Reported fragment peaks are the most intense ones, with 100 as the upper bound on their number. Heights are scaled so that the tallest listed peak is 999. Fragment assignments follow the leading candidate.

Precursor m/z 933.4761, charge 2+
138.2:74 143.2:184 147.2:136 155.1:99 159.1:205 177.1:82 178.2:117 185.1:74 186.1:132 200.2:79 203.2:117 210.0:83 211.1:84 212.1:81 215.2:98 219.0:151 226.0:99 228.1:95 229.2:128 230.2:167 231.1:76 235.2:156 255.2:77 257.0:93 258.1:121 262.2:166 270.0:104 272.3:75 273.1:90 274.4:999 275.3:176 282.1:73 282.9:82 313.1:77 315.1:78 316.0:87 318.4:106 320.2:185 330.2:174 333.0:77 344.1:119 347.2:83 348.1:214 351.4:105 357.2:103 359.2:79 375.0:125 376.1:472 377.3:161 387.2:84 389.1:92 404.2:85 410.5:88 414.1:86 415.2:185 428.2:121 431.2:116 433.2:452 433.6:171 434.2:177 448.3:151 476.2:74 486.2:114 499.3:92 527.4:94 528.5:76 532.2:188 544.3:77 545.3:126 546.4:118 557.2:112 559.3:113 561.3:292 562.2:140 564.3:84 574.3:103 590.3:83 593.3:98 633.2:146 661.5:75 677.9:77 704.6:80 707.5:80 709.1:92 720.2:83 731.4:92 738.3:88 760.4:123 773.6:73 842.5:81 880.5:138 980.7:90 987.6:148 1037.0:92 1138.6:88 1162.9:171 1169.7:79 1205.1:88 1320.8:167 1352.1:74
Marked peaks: 147.2 (y1 +K); 262.2 (y2 +D); 448.3 (y3 +W); 561.3 (y4 +I); 731.4 (y6 +AV); 1320.8 (y12); 229.2 (b2 +(ac)-AD); 376.1 (b3 +F); 433.2 (b4 +G); 633.2 (b6 +IS); 431.2 (y3-NH3); 211.1 (b2-H2O); 359.2 (b3-NH3); 415.2 (b4-H2O); 348.1 (a3); 159.1 (immonium W); 377.3 (b3 isotope); 562.2 (y4 isotope)
Peptide call: (ac)-ADFGISAGQFVAVIWDK (99%)
Modifications: acetylation on the N-terminus | Molecular formula: C88H128N20O25 | Error: +0.9 ppm | Bond coverage: 10 of 16 | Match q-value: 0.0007 | Measured neutral mass: 1864.938 Da

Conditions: The protease here was trypsin. Fragmentation = HCD. Fragments were measured at unit resolution, so match them within 0.5 m/z.